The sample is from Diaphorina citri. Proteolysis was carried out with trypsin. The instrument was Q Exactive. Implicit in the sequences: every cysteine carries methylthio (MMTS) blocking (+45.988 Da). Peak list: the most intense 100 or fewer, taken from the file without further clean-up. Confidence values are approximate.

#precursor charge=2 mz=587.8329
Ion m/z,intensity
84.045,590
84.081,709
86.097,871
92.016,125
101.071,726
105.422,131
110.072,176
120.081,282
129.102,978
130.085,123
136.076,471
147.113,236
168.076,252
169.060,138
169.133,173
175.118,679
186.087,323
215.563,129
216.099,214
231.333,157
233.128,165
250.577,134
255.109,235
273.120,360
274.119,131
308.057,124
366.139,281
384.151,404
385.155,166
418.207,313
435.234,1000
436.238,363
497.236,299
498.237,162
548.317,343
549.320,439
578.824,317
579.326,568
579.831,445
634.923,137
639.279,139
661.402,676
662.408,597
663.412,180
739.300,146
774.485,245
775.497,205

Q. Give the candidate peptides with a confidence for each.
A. {"QGSQIIIPYR": 0.99}

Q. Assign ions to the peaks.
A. 435.234 [y3], 86.097 [imm(L/I)], 101.071 [a1], 175.118 [y1], 661.402 [y5], 662.408 [y5 isotope], 84.045 [imm(Q-NH3)], 136.076 [imm(Y)], 384.151 [b4-NH3], 436.238 [y3 isotope], 273.120 [b3], 548.317 [y4], 186.087 [b2], 578.824 [prec-H2O(2+)], 418.207 [y3-NH3], 497.236 [b5-NH3], 168.076 [b2-H2O], 774.485 [y6], 255.109 [b3-H2O], 216.099 [SQ internal], 663.412 [y5 2nd isotope], 385.155 [b4-NH3 isotope], 498.237 [b5-NH3 isotope], 169.060 [b2-NH3]

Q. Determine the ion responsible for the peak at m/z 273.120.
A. Ion: b3. m/z: 273.120. Corresponds to the first 3 residues (QGS), charge 1+.

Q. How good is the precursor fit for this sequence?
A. Expected m/z 587.8326; deviation +0.5 ppm.

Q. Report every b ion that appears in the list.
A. b2 and b3.

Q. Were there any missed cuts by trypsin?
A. No missed sites.